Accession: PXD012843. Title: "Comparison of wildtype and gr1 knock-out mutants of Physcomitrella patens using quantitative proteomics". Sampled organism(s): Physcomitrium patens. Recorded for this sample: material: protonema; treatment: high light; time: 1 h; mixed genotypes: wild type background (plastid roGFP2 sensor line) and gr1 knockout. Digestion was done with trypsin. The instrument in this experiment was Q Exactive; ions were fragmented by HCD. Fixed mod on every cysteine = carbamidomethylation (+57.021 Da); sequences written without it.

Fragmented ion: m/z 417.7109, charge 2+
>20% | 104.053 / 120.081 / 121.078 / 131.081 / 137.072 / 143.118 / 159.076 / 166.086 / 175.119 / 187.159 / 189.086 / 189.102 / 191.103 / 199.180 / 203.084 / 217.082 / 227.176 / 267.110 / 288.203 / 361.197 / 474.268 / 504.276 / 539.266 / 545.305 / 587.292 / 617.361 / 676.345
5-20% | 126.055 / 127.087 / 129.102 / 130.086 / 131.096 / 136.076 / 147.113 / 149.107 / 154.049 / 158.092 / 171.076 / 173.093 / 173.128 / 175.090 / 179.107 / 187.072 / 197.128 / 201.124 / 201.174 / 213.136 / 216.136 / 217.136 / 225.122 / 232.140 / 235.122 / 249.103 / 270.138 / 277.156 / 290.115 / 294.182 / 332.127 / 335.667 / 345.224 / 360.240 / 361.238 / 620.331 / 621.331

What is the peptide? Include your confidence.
{"SAMAELGR": 0.99}

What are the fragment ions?
545.305: y5 | 104.053: imm(M) | 131.081: a2 | 676.345: y6 | 175.119: y1 | 474.268: y4 | 159.076: b2 | 345.224: y3 | 158.092: y1-NH3 | 232.140: y2 | 290.115: b3 | 332.127: internal-MAE

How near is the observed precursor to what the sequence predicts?
Error +0.8 ppm vs. calculated m/z 417.7105.

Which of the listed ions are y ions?
y1, y2, y3, y4, y5 and y6.

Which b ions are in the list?
b2 and b3.

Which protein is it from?
uracil phosphoribosyltransferase (LOC112286473, A0A2K1K4D0), residues 114 to 121.